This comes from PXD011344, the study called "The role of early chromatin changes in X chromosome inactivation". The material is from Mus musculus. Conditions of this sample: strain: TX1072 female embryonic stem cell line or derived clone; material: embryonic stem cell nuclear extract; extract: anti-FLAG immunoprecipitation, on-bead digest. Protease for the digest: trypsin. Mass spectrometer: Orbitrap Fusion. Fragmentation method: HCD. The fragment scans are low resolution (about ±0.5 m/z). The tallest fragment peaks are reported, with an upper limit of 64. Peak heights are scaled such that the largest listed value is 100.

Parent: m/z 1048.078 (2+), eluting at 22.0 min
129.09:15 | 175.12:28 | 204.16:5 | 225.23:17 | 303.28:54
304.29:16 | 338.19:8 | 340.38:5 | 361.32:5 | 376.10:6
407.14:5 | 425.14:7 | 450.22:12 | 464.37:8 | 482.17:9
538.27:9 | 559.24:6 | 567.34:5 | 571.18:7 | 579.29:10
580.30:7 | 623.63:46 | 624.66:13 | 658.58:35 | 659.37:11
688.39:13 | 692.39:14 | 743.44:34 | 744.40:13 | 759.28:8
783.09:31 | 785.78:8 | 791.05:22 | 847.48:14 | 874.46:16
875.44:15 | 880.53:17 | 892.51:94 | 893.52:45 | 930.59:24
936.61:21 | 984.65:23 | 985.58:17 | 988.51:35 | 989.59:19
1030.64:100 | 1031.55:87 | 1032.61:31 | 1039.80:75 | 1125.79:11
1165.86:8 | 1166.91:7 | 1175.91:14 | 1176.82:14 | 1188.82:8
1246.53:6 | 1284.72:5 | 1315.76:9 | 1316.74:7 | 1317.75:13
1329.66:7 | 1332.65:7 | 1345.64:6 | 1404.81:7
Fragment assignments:
* 175.12 = y1 +R
* 303.28 = y2 +K
* 759.28 = y14²⁺
* 225.23 = b2 +HS
* 338.19 = b3 +I
* 425.14 = b4 +S
* 482.17 = b5 +G
* 579.29 = b6 +P
* 692.39 = b7 +I
* 880.53 = b9 +ST
* 407.14 = b4-H2O
* 464.37 = b5-H2O
Matches:
- HSISGPISTSKPLTALSDKR (99%)
Mods: none
Molecular formula: C90H155N27O30
Bonds covered: 9 of 19
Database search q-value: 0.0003
From protein: Cytospin-A (Specc1l, Q2KN98)
Position in protein: 887-906
Organism: Mus musculus